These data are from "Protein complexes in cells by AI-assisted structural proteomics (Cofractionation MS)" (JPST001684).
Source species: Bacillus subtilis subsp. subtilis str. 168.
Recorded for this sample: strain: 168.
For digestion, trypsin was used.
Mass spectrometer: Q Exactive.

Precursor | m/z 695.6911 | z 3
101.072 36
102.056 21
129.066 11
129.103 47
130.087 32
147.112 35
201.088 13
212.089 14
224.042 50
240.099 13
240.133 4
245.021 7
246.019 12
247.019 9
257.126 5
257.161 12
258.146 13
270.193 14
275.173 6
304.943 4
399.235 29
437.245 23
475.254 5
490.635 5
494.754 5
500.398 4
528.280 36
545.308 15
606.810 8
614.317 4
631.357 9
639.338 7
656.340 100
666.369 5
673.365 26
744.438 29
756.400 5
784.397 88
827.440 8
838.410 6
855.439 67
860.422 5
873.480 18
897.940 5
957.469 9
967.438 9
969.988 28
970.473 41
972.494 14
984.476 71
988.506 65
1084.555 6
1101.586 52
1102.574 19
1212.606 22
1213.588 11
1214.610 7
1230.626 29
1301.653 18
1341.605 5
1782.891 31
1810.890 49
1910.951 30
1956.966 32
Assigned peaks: 147.112 [y1+] | 275.173 [y2+] | 475.254 [y4+] | 631.357 [y5+] | 744.438 [y6+] | 873.480 [y7+] | 437.245 [y7++] | 988.506 [y8+] | 494.754 [y8++] | 1101.586 [y9+] | 1230.626 [y10+] | 1301.653 [y11+] | 270.193 [b2+] | 399.235 [b3+] | 528.280 [b4+] | 656.340 [b5+] | 784.397 [b6+] | 855.439 [b7+] | 984.476 [b8+] | 1212.606 [b10+] | 1341.605 [b11+] | 1810.890 [b15+] | 969.988 [b16++] | 129.103 [y1-H2O+] | 130.087 [y1-NH3+] | 257.161 [y2-H2O+] | 258.146 [y2-NH3+] | 614.317 [y5-NH3+] | 1084.555 [y9-NH3+] | 1213.588 [y10-NH3+] | 606.810 [y10-H2O++] | 1910.951 [y16-H2O+] | 838.410 [b7-NH3+] | 967.438 [b8-NH3+] | 756.400 [a6+] | 827.440 [a7+] | 201.088 [int AE] | 257.126 [int QQ] | 101.072 [Q immonium] | 102.056 [E immonium]
Candidates, best first:
1. RIEEQQAELDEIRGE(me)QK (80%)
2. RIEEQQAELDEIR(me)GEQK (10%)
The fragments leave the site open.
Organism: Bacillus subtilis